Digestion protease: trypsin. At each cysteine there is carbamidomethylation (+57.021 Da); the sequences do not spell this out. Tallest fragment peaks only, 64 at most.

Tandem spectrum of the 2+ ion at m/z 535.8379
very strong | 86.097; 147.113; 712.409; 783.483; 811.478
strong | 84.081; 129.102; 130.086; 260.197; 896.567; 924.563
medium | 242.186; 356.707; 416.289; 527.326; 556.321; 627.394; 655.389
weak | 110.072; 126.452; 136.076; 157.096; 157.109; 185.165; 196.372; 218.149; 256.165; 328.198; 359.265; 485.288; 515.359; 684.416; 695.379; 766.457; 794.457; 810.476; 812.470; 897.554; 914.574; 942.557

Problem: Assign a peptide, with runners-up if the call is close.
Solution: RQTVAVGVIK
Match probability: 99%

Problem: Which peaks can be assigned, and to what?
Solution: K-NH3 immonium = 84.081, L/I immonium = 86.097, y1-H2O = 129.102, y1-NH3 = 130.086, y1 = 147.113, internal VG = 157.096, y2-H2O = 242.186, internal VGV = 256.165, y2 = 260.197, b6(2+) = 328.198, b7(2+) = 356.707, y3 = 359.265, y4 = 416.289, b4 = 485.288, y5 = 515.359, p-NH3(2+) = 527.326, b5 = 556.321, a6 = 627.394, b6 = 655.389, a7 = 684.416, b7-NH3 = 695.379, b7 = 712.409, a8 = 783.483, b8-NH3 = 794.457, b8 = 811.478, y9-H2O = 896.567, y9 = 914.574, b9 = 924.563

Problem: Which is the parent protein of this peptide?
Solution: Elongation factor 1-alpha (TEF, Q09069), residues 429 to 438.